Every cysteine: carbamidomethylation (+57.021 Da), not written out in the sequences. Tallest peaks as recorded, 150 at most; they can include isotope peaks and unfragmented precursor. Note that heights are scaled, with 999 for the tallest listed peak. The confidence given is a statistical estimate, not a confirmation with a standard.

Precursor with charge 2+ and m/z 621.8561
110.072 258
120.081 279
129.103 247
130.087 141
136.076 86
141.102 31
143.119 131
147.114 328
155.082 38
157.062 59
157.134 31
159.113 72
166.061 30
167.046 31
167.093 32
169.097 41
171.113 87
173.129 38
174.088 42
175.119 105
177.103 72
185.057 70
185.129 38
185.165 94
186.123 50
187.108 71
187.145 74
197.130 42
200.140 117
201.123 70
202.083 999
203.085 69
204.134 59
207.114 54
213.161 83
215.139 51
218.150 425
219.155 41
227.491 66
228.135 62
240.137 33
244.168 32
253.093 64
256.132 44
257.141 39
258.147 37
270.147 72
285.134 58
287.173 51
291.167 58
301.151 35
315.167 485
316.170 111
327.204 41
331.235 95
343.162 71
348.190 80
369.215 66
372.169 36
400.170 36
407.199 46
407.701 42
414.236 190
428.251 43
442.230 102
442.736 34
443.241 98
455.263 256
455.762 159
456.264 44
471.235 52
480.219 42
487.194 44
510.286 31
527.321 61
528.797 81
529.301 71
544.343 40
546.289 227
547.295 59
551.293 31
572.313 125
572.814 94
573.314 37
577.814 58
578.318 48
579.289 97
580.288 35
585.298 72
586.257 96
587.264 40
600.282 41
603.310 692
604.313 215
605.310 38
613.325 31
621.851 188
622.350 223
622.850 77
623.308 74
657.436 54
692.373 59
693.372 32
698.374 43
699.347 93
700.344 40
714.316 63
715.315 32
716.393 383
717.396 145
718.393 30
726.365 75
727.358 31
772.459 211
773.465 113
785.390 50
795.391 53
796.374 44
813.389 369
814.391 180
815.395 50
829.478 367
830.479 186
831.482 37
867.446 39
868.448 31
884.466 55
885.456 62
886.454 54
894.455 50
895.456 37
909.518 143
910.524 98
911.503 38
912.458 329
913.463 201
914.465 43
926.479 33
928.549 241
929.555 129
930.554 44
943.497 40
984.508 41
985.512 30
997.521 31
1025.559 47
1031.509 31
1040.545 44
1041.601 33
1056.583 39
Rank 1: SNIVLIGPTGSGK, probability 0.99
Mods: none; Elemental formula: C54H95N15O18; Monoisotopic mass: 1241.6980 Da; Mass error: -0.2 ppm; Share of listed intensity explained: 45%; Cleavages seen: 10 of 12; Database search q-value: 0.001; Measured neutral mass: 1241.698 Da; Residues whose order the peaks leave open: S1-N2, P8-T9
Fragment annotation: 129.103: y1-18; 130.087: y1-17; 143.119: int(IG-28); 147.114: y1; 155.082: int(GP); 171.113: int(IG); 174.088: a2; 185.057: b2-17; 185.165: int(IV-28); 186.123: y2-18; 187.108: y2-17; 200.140: int(NI-28); 202.083: b2; 203.085: b2 13C; 204.134: y2; 213.161: int(IV); 228.135: int(NI); 256.132: int(GPT); 287.173: a3; 291.167: y3; 315.167: b3; 316.170: b3 13C; 327.204: int(NIV); 343.162: int(PTGS); 348.190: y4; 369.215: int(IGPT); 414.236: b4; 527.321: b5; 546.289: y6; 547.295: y6 13C; 585.298: y7-18; 603.310: y7; 604.313: y7 13C; 716.393: y8; 717.396: y8 13C; 718.393: y8 13C2; 829.478: y9; 830.479: y9 13C; 831.482: y9 13C2; 928.549: y10; 929.555: y10 13C; 930.554: y10 13C2

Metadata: Cleavage enzyme: trypsin. Instrument: Q Exactive HF, HCD.